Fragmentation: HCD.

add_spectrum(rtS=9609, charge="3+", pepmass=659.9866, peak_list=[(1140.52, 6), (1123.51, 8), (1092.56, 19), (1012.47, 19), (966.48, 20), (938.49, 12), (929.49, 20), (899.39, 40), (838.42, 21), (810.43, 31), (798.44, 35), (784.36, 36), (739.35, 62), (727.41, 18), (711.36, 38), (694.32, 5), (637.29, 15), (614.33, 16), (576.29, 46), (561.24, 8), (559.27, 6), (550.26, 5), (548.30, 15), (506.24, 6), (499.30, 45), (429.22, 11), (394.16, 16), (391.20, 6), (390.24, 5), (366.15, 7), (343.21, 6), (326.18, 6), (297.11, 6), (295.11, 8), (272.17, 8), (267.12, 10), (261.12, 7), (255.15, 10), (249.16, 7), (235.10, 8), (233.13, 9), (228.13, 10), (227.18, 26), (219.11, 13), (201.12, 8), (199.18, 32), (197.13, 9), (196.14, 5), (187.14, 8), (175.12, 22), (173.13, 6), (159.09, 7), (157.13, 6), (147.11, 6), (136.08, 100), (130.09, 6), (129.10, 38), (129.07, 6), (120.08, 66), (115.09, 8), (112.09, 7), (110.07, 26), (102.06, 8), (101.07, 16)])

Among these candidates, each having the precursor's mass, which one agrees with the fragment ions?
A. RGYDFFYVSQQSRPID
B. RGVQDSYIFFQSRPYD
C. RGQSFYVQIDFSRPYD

The answer is C. The number of matched b and y ions is 0 for A, 4 for B and 13 for C.

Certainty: almost certain, 99%
Fragment matches: {"Q immonium": 101.07, "R-NH3 immonium": 112.09, "F immonium": 120.08, "Y immonium": 136.08, "int VQ": 228.13, "int PY-CO": 233.13, "int PY": 261.12, "y2": 297.11, "y3": 394.16, "b4": 429.22, "int DFSR": 506.24, "a5": 548.30, "y4": 550.26, "b5": 576.29, "y5": 637.29, "a6": 711.36, "b6": 739.35, "y6": 784.36, "a7": 810.43, "b7": 838.42, "y7": 899.39, "a8": 938.49, "b8": 966.48, "y8": 1012.47, "y9-NH3": 1123.51, "y9": 1140.52}